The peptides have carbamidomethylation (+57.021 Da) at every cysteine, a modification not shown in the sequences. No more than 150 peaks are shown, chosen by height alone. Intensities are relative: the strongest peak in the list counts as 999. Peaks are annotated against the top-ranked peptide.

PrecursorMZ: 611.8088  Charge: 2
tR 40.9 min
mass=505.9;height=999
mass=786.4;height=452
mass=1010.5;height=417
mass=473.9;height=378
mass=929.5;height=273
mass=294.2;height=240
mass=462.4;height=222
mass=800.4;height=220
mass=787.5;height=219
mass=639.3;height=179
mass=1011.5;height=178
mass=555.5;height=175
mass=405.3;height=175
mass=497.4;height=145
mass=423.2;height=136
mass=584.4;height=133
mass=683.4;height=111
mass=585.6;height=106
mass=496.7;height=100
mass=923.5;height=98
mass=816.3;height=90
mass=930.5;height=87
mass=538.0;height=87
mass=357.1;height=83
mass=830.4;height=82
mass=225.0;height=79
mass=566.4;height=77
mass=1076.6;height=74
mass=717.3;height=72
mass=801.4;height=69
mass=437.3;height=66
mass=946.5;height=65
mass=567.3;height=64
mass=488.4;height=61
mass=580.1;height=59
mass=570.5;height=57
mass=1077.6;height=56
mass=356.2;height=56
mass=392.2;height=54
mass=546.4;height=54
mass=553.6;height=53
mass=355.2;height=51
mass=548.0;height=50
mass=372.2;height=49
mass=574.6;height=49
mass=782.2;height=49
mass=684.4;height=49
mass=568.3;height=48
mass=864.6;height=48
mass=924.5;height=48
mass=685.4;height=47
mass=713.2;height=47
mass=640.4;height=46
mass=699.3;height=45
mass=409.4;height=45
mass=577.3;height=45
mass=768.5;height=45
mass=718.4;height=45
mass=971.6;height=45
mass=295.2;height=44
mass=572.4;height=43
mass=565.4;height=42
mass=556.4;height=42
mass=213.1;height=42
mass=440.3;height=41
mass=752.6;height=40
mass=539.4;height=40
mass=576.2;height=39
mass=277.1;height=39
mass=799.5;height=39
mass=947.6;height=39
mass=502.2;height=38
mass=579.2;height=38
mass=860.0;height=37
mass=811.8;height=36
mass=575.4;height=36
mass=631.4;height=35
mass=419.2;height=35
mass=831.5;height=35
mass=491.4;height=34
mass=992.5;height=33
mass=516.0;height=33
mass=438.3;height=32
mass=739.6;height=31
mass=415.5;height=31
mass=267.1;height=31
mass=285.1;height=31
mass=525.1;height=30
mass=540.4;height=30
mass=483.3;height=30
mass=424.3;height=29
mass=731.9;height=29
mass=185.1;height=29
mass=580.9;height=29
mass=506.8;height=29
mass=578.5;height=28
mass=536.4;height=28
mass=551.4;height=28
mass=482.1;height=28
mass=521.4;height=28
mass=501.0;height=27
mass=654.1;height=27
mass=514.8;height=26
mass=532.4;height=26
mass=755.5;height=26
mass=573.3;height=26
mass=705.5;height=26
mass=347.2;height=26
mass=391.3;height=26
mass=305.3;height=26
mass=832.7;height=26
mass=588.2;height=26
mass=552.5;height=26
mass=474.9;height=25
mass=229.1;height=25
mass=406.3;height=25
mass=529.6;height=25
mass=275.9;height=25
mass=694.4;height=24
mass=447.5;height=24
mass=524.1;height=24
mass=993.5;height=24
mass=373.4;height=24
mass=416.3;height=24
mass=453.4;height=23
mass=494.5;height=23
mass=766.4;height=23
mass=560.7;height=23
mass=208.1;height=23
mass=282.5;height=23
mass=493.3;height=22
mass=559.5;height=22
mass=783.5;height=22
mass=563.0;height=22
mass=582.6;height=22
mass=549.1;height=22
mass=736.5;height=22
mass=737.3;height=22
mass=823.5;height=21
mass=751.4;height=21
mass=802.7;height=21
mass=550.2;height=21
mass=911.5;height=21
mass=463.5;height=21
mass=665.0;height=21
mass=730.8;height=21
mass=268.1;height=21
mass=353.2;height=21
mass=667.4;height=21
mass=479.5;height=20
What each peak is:
m/z 294.2: y2
m/z 423.2: y3
m/z 639.3: y5
m/z 786.4: y6
m/z 923.5: y7
m/z 462.4: y7++
m/z 1010.5: y8
m/z 505.9: y8++
m/z 555.5: y9++
m/z 213.1: b2
m/z 437.3: b4
m/z 584.4: b5
m/z 800.4: b7
m/z 929.5: b8
m/z 1076.6: b9
m/z 405.3: y3-H2O
m/z 419.2: b4-H2O
m/z 667.4: b6-H2O
m/z 424.3: y3 isotope
m/z 640.4: y5 isotope
m/z 787.5: y6 isotope
m/z 801.4: b7 isotope
m/z 924.5: y7 isotope
m/z 930.5: b8 isotope
m/z 1011.5: y8 isotope
m/z 1077.6: b9 isotope
Candidate: LVSHFTDEFK (99%)
Mods: none
Calculated monoisotopic mass: 1221.6030 Da
Cleavages seen: 8 of 9
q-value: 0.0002
Protein match: Glucose-regulated protein 78 (TCDM_07868, V5B942)
Location: 72-81
Observed mass: 1221.603 Da
Order taken from the database: T6-D7

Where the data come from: The sample under study is from Trypanosoma cruzi Dm28c. Proteolytic enzyme: trypsin. MS instrument: LTQ Orbitrap XL ETD. Fragment masses are of low resolution, good to about 0.5 m/z.